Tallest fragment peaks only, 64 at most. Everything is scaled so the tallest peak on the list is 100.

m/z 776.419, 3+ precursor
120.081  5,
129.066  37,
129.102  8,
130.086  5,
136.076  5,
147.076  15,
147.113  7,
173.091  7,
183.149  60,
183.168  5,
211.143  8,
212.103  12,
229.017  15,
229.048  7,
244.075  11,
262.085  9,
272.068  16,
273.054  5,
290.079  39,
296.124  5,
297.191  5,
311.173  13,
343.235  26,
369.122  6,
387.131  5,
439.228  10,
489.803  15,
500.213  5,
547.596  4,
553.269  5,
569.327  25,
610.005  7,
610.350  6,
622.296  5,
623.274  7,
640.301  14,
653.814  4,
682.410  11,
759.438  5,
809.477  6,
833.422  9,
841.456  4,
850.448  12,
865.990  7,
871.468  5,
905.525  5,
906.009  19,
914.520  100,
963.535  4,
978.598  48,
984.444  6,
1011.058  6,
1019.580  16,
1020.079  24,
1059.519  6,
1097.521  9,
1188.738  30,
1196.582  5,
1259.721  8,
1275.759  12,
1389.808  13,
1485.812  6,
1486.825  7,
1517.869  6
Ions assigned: 147.113: y1 +K; 343.235: y3 +PV; 569.327: y5 +PE; 682.410: y6 +L; 978.598: y9 +PAK; 489.803: y9++; 1188.738: y11 +PI; 1275.759: y12 +S; 1389.808: y13 +N; 1517.869: y14 +Q; 759.438: y14++; 865.990: y16++ +NV; 914.520: y17++ +P; 1019.580: y19++ +PI; 290.079: b2 +EC[+57.0215]; 387.131: b3 +P; 500.213: b4 +I; 129.102: y1-H2O; 130.086: y1-NH3; 905.525: y17-H2O++; 906.009: y17-NH3++; 1011.058: y19-NH3++; 272.068: b2-H2O; 369.122: b3-H2O; 871.468: b16-NH3++; 262.085: a2; 183.149: internal PI-CO; 211.143: internal PI; 212.103: internal PN; 297.191: internal PAK; 311.173: internal PNV; 439.228: internal PNVQ; 553.269: internal PNVQN; 640.301: internal PNVQNS; 1020.079: y19++ 13C
Ranking:
1. EC[+57.0215]PIPNVQNSPIPAKLPEPVK, probability 0.99
Theoretical neutral mass: 2326.2355 Da
Bonds covered: 13 of 20
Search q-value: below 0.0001
From protein: AP2-associated protein kinase 1 (AAK1, Q2M2I8)
Organism: Homo sapiens
Order not shown by the fragments: E1-C2, N6-V7, P11-I12, P13-K15, P17-E18, P19-V20

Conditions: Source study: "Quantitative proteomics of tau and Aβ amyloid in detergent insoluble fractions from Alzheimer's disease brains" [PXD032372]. Biological source: Homo sapiens. The sample: material: frontal cortex; clinical group: Alzheimer's disease. Digestion of the proteins employed trypsin. Instrument and fragmentation method: Orbitrap Eclipse, HCD.